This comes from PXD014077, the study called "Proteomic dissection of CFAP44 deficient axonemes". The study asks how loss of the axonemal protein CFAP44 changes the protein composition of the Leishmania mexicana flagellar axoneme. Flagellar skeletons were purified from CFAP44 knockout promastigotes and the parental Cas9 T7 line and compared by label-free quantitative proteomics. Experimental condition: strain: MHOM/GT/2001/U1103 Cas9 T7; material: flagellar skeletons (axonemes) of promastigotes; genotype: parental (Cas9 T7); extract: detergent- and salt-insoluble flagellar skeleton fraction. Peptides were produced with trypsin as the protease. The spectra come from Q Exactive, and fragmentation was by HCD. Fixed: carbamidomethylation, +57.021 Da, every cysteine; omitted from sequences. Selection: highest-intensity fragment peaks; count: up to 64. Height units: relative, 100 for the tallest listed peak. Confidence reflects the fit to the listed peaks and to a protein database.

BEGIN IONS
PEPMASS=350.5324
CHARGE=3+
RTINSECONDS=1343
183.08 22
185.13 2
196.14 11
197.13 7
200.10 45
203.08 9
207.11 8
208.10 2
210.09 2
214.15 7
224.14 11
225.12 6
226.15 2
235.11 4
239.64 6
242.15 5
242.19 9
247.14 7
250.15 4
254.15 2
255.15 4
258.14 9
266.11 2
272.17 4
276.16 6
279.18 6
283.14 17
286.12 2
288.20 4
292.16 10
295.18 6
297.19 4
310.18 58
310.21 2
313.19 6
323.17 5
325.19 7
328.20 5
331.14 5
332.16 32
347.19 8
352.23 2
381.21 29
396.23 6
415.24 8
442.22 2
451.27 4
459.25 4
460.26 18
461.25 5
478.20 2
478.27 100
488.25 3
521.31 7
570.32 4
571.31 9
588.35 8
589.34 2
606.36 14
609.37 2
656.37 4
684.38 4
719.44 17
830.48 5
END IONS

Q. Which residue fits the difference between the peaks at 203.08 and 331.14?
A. Between the peaks lies a gap of 128.06, matching glutamine (Q), for which the residue mass is 128.06.

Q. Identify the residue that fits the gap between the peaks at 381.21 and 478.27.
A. A residue mass of 97.05, that of proline (P), matches the observed gap of 97.06.

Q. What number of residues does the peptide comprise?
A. 9 residues in total.

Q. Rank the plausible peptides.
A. {"MAQLKPAYK": "confident"}

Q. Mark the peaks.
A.
m/z 310.18: y_2
m/z 381.21: y_3
m/z 478.27: y_4
m/z 239.64: y_4++
m/z 606.36: y_5
m/z 719.44: y_6
m/z 203.08: b_2
m/z 331.14: b_3
m/z 292.16: y_2-H2O
m/z 830.48: y_7-NH3
m/z 200.10: internal-AQ
m/z 207.11: internal-AY-CO
m/z 214.15: internal-QL-CO
m/z 226.15: internal-KP
m/z 235.11: internal-AY
m/z 242.15: internal-QL
m/z 242.19: internal-LK
m/z 297.19: internal-KPA
m/z 313.19: internal-AQL
m/z 332.16: internal-PAY

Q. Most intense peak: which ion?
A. Assignment for m/z 478.27: y_4, i.e. the last 4 residues (PAYK), charge 1+.

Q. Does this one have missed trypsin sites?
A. Zero missed sites.